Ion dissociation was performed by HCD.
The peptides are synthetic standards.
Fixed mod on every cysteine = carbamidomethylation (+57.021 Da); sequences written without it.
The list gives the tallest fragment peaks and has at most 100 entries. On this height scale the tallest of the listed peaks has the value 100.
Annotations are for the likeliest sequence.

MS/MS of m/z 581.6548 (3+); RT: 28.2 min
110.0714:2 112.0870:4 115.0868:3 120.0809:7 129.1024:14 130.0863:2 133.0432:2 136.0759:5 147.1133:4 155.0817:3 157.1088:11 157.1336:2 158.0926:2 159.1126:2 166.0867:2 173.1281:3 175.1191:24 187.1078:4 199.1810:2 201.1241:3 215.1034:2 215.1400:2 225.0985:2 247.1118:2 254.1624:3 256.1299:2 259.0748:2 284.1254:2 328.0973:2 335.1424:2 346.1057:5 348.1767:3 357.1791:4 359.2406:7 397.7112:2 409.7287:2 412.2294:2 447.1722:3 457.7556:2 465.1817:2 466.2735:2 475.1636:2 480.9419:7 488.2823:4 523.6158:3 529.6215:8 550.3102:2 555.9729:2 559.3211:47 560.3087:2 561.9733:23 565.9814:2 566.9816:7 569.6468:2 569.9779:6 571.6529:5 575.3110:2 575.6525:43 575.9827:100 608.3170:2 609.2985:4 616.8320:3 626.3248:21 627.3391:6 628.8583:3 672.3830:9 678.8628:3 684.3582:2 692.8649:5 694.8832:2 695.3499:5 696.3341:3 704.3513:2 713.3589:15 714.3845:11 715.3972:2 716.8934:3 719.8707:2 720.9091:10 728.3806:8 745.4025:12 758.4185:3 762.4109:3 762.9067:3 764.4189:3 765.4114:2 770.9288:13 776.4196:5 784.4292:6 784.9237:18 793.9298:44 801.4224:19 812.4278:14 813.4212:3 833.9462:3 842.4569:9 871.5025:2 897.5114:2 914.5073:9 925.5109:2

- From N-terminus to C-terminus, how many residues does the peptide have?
  It has 16 residues.

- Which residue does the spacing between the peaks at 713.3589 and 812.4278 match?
  The observed gap, 99.0689, agrees with the residue mass of valine (V), 99.0684.

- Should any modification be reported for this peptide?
  No, none.

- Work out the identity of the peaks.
  175.1191: y1 +R | 359.2406: y3 +AL | 488.2823: y4 +E | 409.7287: y7++ +SSR | 466.2735: y8++ +L | 559.3211: y10++ +SV | 616.8320: y11++ +D | 716.8934: y13++ +TV | 745.4025: y14++ +G | 793.9298: y15++ +P | 529.6215: y15+++ | 254.1624: b2 +RP | 412.2294: b4 +GT | 626.3248: b6 +VD | 713.3589: b7 +S | 357.1791: b7++ | 812.4278: b8 +V | 925.5109: b9 +L | 692.8649: b13++ | 728.3806: b14++ +A | 784.9237: b15++ +L | 157.1088: y1-H2O | 158.0926: y1-NH3 | 714.3845: y6-NH3 | 801.4224: y7-NH3 | 914.5073: y8-NH3 | 457.7556: y8-NH3++ | 550.3102: y10-H2O++ | 608.3170: b6-H2O | 609.2985: b6-NH3 | 695.3499: b7-H2O | 696.3341: b7-NH3 | 348.1767: b7-H2O++ | 397.7112: b8-H2O++ | 684.3582: b13-NH3++ | 719.8707: b14-NH3++ | 776.4196: b15-NH3++ | 784.4292: a8 | 897.5114: a9 | 575.6525: p-H2O+++ | 575.9827: p-NH3+++ | 155.0817: int PG | 159.1126: int SV-CO | 173.1281: int TV-CO | 187.1078: int SV | 201.1241: int TV | 215.1034: int VD | 256.1299: int PGT | 112.0870: imm R-NH3

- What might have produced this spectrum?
  RPGTVDSVLSSREALR
Assignment confidence: firm, 99%